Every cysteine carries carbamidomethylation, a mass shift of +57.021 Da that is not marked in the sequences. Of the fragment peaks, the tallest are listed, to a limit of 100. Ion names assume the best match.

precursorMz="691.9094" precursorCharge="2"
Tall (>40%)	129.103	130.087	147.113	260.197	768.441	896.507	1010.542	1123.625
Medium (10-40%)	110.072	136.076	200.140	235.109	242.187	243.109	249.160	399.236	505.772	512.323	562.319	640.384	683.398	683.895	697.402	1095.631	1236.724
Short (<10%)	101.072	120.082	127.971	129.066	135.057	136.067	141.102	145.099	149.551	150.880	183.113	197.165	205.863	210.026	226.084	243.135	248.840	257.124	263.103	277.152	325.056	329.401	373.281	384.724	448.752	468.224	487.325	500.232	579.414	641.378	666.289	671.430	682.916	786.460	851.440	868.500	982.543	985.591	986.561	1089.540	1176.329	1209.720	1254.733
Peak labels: 147.11 (y1 +K) | 260.20 (y2 +L) | 373.28 (y3 +I) | 487.33 (y4 +N) | 399.24 (b3 +RLE) | 512.32 (b4 +L) | 640.38 (b5 +Q) | 697.40 (b6 +G) | 768.44 (b7 +A) | 384.72 (b7²⁺) | 896.51 (b8 +Q) | 448.75 (b8²⁺) | 1010.54 (b9 +N) | 505.77 (b9²⁺) | 1123.63 (b10 +I) | 562.32 (b10²⁺) | 1236.72 (b11 +L) | 129.10 (y1-H2O) | 130.09 (y1-NH3) | 242.19 (y2-H2O) | 1095.63 (y10-H2O) | 868.50 (a8) | 982.54 (a9) | 682.92 (precursor-H2O²⁺) | 683.40 (precursor-NH3²⁺) | 129.07 (internal GA) | 243.11 (internal QN) | 243.14 (internal LE) | 257.12 (internal QGA) | 101.07 (imm Q) | 683.90 (precursor-NH3²⁺+i)
Top candidate: RLELQGAQNILK
Assignment confidence: secure, 99%
PTMs: none; Molecular formula: C60H107N19O18; Monoisotopic mass: 1381.8041 Da; Precursor error: +0.1 ppm; Matched intensity: 78%; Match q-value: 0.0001; Precursor neutral mass: 1381.804 Da

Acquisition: Peptides were produced with trypsin as the protease.